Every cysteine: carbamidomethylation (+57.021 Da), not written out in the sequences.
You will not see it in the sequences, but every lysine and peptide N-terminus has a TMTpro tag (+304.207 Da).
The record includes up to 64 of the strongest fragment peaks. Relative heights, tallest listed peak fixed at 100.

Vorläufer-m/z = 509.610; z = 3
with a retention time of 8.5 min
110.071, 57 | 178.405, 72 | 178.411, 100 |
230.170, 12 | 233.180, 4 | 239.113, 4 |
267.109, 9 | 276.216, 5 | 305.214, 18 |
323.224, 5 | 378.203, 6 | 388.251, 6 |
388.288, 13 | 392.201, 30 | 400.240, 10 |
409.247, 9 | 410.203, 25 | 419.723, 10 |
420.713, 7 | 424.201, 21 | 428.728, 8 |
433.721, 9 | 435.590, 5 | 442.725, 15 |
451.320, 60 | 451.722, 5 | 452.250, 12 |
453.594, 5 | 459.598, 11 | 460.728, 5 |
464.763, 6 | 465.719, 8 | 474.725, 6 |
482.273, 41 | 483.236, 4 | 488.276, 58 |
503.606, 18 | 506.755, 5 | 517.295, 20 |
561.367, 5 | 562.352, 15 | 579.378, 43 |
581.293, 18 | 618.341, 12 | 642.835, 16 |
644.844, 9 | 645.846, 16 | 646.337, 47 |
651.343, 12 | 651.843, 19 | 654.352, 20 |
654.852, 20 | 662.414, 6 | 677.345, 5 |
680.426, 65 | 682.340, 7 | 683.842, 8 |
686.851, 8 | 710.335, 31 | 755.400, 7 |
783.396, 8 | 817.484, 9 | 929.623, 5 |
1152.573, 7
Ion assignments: 451.32 is y1+ | 579.38 is y2+ | 680.43 is y3+ | 817.48 is y4+ | 409.25 is y4++ | 452.25 is b1+ | 581.29 is b2+ | 710.34 is b3+ | 424.20 is b4++ | 474.73 is b5++ | 561.37 is y2-H2O+ | 562.35 is y2-NH3+ | 662.41 is y3-H2O+ | 400.24 is y4-H2O++ | 464.76 is y5-H2O++ | 517.30 is b2-CH4SO+ | 646.34 is b3-CH4SO+ | 783.40 is b4-CH4SO+ | 465.72 is b5-H2O++ | 682.34 is a3+ | 488.28 is prec-CH4SO+++ | 503.61 is prec-H2O+++ | 110.07 is imm. H | 305.21 is cleaved tag
Peptide matches:
- M[+15.9949]EEHTQK	0.99
Formula: C52[13C]14H109N13[15N]4O21S | Theoretical neutral mass: 1525.8056 Da | Backbone bonds with an ion: 6 of 6 | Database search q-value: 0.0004 | Protein: Serine/threonine-protein kinase 10 (STK10, O94804) | Location: 684-690 | Precursor neutral mass: 1525.808 Da | Stretches of unproven order: none

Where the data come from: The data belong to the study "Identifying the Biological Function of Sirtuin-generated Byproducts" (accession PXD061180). Species: Homo sapiens. Experimental condition: strain: HCT116; material: cell lysate; extract: soluble fraction after 48-58 °C heat gradient; multiplexed treatments: water control, O-acetyl-ADP-ribose, ADP-ribose, nicotinamide, NAD, AMP (1 mM each). enzyme=trypsin. The fragmentation method was HCD, and the measurements were made on Orbitrap Fusion Lumos.